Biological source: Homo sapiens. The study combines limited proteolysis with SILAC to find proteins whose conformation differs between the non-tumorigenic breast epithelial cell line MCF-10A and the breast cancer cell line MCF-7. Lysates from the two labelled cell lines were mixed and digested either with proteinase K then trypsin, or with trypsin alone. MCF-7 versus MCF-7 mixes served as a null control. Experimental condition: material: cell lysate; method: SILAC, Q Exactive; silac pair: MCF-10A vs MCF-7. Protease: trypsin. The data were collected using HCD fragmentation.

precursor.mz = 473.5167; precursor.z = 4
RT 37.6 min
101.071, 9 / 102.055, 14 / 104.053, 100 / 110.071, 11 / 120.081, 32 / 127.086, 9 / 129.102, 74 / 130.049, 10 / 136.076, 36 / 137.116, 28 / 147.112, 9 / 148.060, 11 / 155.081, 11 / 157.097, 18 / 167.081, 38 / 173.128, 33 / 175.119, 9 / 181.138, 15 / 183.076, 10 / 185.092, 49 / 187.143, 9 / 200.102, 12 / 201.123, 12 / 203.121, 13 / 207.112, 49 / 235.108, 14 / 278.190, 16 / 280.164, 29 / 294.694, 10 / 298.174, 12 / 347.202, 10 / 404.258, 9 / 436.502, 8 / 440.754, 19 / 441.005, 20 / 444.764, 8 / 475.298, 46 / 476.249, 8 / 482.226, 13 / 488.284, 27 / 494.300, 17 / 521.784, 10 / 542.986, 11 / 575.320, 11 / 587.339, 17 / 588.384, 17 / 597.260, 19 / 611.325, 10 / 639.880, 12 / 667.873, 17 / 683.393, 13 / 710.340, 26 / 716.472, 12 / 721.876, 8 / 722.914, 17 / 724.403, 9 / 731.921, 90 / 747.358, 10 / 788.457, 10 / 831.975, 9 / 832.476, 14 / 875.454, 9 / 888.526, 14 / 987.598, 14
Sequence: MPSLPSYKVGDKIATRK, almost certain, 99%
Formula: C84H143N23O24S
Calculated mass: 1890.0397 Da
Precursor error: -1.1 ppm
Cleavages seen: 13 of 16
Observed mass: 1890.038 Da
Order not fixed by the main ion series: Y7-K8, G10-D11, T15-R16
Interpreted peaks:
104.053	immonium M
129.102	y1-H2O
136.076	immonium Y
147.112	y1
280.164	internal PSL-H2O
294.694	y5^2
298.174	internal PSL
404.258	y3
440.754	y16^4
441.005	y16^4 13C
444.764	y8^2
475.298	y4
476.249	internal PSYK
488.284	y13^3
494.300	y9^2
575.320	internal PSYKV
587.339	y16^3
588.384	y5
639.880	y11^2
683.393	y12^2
716.472	y6
722.914	y13-H2O^2
731.921	y13^2
788.457	y14^2
831.975	y15^2
832.476	y15^2 13C
888.526	y8
987.598	y9